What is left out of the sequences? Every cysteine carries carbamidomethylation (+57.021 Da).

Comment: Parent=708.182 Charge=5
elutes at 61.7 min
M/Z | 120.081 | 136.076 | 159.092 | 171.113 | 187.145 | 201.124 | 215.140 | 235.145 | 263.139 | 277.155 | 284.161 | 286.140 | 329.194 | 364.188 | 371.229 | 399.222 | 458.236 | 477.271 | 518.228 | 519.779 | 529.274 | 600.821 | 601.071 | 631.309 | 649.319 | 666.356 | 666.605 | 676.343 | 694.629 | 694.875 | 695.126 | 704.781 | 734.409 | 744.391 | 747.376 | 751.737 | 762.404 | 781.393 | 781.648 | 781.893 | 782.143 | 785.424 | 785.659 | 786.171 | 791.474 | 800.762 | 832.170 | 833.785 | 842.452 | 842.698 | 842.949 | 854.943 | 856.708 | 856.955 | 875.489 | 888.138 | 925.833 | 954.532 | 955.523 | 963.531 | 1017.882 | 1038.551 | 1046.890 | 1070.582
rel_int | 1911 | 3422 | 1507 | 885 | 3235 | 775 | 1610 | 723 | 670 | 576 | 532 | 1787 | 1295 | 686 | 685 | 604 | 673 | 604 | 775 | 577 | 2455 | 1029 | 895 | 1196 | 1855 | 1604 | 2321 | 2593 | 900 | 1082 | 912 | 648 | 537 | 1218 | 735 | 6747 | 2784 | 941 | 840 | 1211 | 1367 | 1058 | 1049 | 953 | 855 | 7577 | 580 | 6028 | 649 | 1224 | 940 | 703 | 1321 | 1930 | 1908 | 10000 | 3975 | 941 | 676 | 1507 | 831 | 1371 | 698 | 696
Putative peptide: LGDLSYLIYVFPDRPKDEVFSKYYTPVLAK (fairly confident, 90%)
PTMs: none; Chemical formula: C170H254N36O46; Monoisotopic mass: 3535.8643 Da; Matched intensity: 61%; Bond coverage: 12 of 29; Protein: Signal transducer and activator of transcription 5A (STAT5A, P42229); Position in protein: 660-689; Precursor neutral mass: 3535.874 Da; Residues the ladder does not order: L1-G2, P12-K22, Y24-K30
Identified fragments: 791.474 -> y7+, 954.532 -> y8+, 751.737 -> y19+++, 800.762 -> y20+++, 833.785 -> y21+++, 888.138 -> y22+++, 925.833 -> y23+++, 963.531 -> y24+++, 1017.882 -> y25+++, 1046.890 -> y26+++, 171.113 -> b2+, 286.140 -> b3+, 399.222 -> b4+, 649.319 -> b6+, 762.404 -> b7+, 875.489 -> b8+, 1038.551 -> b9+, 201.124 -> y2-NH3+, 631.309 -> b6-H2O+, 744.391 -> b7-H2O+, 371.229 -> a4+, 734.409 -> a7+, 704.781 -> parent-NH3^5, 235.145 -> internal YV-CO, 263.139 -> internal YV, 277.155 -> internal YL, 364.188 -> internal LSY, 477.271 -> internal LSYL, 120.081 -> immonium F, 136.076 -> immonium Y

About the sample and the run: The sample comes from Homo sapiens. Peptides were generated by digestion with trypsin. MS/MS fragmentation: HCD.